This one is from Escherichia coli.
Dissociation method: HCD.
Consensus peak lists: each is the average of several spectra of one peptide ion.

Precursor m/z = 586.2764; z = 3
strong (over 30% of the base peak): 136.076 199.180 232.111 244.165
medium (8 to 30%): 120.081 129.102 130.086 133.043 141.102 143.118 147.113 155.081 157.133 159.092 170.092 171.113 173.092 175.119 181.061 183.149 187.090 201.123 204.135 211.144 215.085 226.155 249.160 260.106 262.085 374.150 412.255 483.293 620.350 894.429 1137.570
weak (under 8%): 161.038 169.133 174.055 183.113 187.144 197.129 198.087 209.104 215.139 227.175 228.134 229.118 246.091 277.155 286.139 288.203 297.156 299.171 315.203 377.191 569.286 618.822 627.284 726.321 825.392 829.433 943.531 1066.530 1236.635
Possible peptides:
  C[Carbamidomethyl]VNM[Oxidation]VADLW[Dioxidation]HAPAPK (high)
Modified residues: carbamidomethylation on C1, oxidation on M4 and dioxidation on W9
Calculated mass: 1755.8073 Da
Assignments: 147.113 [y(1)+], 244.165 [y(2)+], 315.203 [y(3)+], 412.255 [y(4)+], 483.293 [y(5)+], 620.350 [y(6)+], 1066.530 [y(9)+], 1137.570 [y(10)+], 569.286 [y(10)++], 1236.635 [y(11)+], 618.822 [y(11)++], 260.106 [b(2)+], 374.150 [b(3)+], 129.102 [y(1)-H2O+], 130.086 [y(1)-NH3+], 226.155 [y(2)-H2O+], 627.284 [b(6)-CH4SO+], 133.043 [a(1)+], 232.111 [a(2)+], 286.139 [int VAD], 377.191 [int HAPA], 159.092 [imm W]